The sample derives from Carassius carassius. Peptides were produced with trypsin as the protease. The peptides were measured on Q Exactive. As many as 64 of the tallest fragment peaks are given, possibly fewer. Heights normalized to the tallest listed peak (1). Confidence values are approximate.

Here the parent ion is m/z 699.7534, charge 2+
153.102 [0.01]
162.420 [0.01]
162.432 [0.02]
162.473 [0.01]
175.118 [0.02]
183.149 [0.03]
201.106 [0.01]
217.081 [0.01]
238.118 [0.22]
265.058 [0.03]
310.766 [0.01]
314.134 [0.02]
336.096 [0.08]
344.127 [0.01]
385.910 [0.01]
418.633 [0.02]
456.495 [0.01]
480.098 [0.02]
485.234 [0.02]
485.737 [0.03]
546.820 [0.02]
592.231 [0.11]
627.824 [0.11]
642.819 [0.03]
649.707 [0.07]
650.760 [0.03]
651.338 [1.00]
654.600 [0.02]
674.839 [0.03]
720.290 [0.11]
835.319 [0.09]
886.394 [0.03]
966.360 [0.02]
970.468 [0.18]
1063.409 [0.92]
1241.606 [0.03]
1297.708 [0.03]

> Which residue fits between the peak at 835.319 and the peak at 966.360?
Difference 131.041, in line with methionine (M) (residue mass 131.040).

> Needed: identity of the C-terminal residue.
Arginine (R)

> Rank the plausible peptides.
S[+79.9663]PAPMDQPC[+57.0215]C[+57.0215]R
Confidence: 99%

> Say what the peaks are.
- 175.118: y1 +R
- 592.231: y4 +PC[+57.0215]C[+57.0215]
- 720.290: y5 +Q
- 835.319: y6 +D
- 966.360: y7 +M
- 1063.409: y8 +P
- 265.058: b2 +S[+79.9663]P
- 336.096: b3 +A
- 238.118: b3-H3PO4
- 650.760: prec-H3PO4^2
- 344.127: int PMD

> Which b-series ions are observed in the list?
b2 and b3.

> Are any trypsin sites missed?
There are none.

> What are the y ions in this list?
y1, y4, y5, y6, y7 and y8.

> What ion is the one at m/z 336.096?
At m/z 336.096: b3, corresponding to the first 3 residues (SPA), charge 1+.